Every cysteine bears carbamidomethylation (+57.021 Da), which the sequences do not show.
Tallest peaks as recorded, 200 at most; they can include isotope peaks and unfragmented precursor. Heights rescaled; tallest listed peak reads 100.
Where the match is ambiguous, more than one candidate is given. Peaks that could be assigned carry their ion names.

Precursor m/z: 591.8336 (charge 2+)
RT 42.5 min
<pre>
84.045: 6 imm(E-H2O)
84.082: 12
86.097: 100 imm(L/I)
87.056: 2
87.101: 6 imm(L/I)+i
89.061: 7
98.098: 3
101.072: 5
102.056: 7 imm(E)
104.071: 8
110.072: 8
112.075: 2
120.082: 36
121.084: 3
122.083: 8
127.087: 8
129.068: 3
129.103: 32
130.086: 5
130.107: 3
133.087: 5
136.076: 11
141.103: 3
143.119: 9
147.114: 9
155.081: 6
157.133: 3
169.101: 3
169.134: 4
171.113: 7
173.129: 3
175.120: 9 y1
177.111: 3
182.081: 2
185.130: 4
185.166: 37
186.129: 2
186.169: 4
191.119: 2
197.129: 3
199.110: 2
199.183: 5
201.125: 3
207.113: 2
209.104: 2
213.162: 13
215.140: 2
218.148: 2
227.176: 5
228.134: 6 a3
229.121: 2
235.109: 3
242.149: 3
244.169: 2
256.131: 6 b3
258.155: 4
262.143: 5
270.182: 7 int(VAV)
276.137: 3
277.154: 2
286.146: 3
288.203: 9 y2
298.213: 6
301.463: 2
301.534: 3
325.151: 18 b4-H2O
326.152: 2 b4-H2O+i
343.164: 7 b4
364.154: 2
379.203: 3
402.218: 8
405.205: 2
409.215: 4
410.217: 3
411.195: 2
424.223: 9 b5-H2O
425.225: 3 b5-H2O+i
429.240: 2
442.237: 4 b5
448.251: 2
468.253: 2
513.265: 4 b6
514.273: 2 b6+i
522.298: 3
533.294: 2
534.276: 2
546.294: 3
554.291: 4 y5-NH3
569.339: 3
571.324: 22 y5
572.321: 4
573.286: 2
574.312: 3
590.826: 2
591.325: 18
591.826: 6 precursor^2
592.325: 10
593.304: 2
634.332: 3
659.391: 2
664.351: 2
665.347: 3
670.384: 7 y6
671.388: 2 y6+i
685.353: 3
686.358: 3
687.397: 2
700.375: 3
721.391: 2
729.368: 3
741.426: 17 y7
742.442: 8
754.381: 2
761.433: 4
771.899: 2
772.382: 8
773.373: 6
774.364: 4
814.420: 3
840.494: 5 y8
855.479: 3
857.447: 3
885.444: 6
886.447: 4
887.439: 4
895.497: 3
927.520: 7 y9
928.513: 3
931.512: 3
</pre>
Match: [Formyl]-GGLSVAVPGEIR
Posterior probability: 80%
Not ruled out: anything else (confidence 20%)

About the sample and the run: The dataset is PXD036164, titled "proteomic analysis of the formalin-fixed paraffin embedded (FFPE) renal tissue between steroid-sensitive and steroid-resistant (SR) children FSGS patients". The sample was prepared from Homo sapiens. Proteins were subjected to digestion with trypsin. Peptides were fragmented with HCD and the spectra were recorded on Q Exactive HF.